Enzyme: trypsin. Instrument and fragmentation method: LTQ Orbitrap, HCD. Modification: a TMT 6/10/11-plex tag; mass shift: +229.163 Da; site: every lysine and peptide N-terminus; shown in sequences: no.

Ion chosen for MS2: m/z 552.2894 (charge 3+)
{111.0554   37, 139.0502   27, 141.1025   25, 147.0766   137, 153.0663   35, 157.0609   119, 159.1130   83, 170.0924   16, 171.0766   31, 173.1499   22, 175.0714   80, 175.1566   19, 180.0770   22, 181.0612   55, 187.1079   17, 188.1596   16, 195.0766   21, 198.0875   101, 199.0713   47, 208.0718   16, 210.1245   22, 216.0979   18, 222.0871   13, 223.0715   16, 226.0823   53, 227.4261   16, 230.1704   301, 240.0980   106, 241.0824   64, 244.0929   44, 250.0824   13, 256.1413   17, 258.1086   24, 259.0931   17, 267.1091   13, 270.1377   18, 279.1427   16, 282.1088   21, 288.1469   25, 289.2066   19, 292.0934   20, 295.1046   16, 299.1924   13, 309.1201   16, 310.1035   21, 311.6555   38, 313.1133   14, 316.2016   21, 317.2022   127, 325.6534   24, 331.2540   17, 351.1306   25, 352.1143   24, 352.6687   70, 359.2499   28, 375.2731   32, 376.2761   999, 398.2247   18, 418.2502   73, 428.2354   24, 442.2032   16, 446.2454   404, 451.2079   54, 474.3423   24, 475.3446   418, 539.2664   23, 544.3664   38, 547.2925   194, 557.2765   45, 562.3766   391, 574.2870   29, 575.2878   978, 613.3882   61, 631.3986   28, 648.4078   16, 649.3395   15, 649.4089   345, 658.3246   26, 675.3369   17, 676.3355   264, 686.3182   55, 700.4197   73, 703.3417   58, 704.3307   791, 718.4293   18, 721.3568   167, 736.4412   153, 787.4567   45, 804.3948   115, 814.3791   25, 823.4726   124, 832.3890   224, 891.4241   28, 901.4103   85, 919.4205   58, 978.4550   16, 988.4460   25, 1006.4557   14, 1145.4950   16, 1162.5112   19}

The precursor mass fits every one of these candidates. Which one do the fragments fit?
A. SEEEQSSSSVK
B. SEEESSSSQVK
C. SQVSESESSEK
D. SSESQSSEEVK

Option: A; peptide: SEEEQSSSSVK. Tally of matched b and y ions: 13 for A, 6 for B, 2 for C and 3 for D.

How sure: 0.99
Ions assigned: [(376.2761, "y(1)"), (475.3446, "y(2)"), (562.3766, "y(3)"), (649.4089, "y(4)"), (736.4412, "y(5)"), (823.4726, "y(6)"), (317.2022, "b(1)"), (446.2454, "b(2)"), (575.2878, "b(3)"), (704.3307, "b(4)"), (832.3890, "b(5)"), (919.4205, "b(6)"), (1006.4557, "b(7)"), (359.2499, "y(1)-NH3"), (544.3664, "y(3)-H2O"), (631.3986, "y(4)-H2O"), (316.2016, "y(4)-H2O++"), (718.4293, "y(5)-H2O"), (428.2354, "b(2)-H2O"), (557.2765, "b(3)-H2O"), (686.3182, "b(4)-H2O"), (814.3791, "b(5)-H2O"), (901.4103, "b(6)-H2O"), (988.4460, "b(7)-H2O"), (1162.5112, "b(9)-H2O"), (289.2066, "a(1)"), (418.2502, "a(2)"), (547.2925, "a(3)"), (676.3355, "a(4)"), (804.3948, "a(5)"), (891.4241, "a(6)"), (978.4550, "a(7)"), (147.0766, "internal SS-CO"), (157.0609, "internal SS-H2O"), (159.1130, "internal SV-CO"), (175.0714, "internal SS"), (187.1079, "internal SV"), (198.0875, "internal QS-H2O"), (216.0979, "internal QS"), (240.0980, "internal EQ-H2O"), (241.0824, "internal EE-H2O"), (258.1086, "internal EQ"), (259.0931, "internal EE"), (230.1704, "whole tag")]